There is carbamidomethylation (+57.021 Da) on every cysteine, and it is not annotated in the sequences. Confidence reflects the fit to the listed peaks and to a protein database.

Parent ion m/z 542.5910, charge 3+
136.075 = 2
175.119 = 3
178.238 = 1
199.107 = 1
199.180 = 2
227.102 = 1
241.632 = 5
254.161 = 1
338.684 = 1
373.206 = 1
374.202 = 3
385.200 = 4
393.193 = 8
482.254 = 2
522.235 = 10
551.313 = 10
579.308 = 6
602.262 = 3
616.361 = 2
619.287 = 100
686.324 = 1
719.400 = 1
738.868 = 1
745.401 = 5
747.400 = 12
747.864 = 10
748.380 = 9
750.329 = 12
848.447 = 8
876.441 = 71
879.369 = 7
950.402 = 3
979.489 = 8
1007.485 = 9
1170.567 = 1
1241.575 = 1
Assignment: MPRPPPAEMPESMR [secure]
Molecular formula: C68H112N20O20S3
Theoretical neutral mass: 1624.7524 Da
Bond coverage: 11 of 13
Order taken from the database: P2-R3, S12-M13
Peak assignments:
- 619.29: y5
- 876.44: b8
- 747.40: b7
- 750.33: y6
- 747.86: y13^2
- 522.24: y4
- 551.31: a5
- 1007.49: b9
- 393.19: y3
- 848.45: a8
- 979.49: a9
- 879.37: y7
- 579.31: b5
- 241.63: b4^2
- 385.20: b3
- 374.20: b7^2
- 950.40: y8
- 175.12: y1
- 602.26: y5-NH3
- 616.36: internal-PRPPPA
- 482.25: b4
- 199.11: internal-PE-CO
- 254.16: internal-PR
- 1241.58: y11
- 227.10: internal-PE
- 338.68: b6^2
- 719.40: a7
- 738.87: y13-H2O^2

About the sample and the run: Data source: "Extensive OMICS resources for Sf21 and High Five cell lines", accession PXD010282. Species listed for the study: Spodoptera frugiperda and Trichoplusia ni. The peptides result from digestion with trypsin. Where isotope peaks gave a fragment's charge, it was converted to its singly charged m/z.